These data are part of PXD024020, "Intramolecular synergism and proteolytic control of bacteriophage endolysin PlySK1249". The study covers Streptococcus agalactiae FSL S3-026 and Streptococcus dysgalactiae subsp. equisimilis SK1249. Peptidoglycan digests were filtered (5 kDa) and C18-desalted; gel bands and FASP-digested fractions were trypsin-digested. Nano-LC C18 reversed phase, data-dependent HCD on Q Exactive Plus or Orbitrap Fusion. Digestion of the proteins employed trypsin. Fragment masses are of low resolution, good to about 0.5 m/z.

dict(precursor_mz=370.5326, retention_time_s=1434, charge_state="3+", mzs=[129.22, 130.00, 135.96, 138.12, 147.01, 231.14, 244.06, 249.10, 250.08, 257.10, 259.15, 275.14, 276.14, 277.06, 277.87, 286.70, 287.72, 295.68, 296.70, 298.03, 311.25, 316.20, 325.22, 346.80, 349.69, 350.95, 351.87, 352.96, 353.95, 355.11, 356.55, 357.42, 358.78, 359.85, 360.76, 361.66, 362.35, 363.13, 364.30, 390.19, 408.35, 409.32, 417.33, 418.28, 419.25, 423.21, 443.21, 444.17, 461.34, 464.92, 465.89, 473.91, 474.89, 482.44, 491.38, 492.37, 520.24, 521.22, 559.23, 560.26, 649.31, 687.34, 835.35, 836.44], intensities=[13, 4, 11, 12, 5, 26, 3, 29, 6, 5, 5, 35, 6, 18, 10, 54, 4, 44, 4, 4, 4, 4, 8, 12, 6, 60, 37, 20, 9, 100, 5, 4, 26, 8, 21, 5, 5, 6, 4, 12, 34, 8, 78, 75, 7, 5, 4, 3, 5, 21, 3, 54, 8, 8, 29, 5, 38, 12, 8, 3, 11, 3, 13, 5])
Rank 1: YLKDEADKK (confident, 99%)
Molecular formula: C49H80N12O17
Precursor error: -0.4 ppm
Intensity explained: 47%
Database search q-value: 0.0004
Peak identities: 135.96 [immonium Y]; 138.12 [y_2++]; 147.01 [y_1]; 231.14 [y_4++]; 249.10 [a_2]; 259.15 [b_2-H2O]; 275.14 [y_2]; 277.06 [b_2]; 295.68 [y_5++]; 325.22 [b_5++]; 360.76 [b_6++]; 390.19 [y_3]; 408.35 [y_7-H2O++]; 417.33 [y_7++]; 443.21 [y_4-H2O]; 461.34 [y_4]; 464.92 [y_8-H2O++]; 473.91 [y_8++]; 482.44 [b_8++]; 520.24 [b_4]; 521.22 [b_4 iso1]; 649.31 [b_5]; 687.34 [y_6-H2O]; 835.35 [b_7]; 836.44 [b_7 iso1]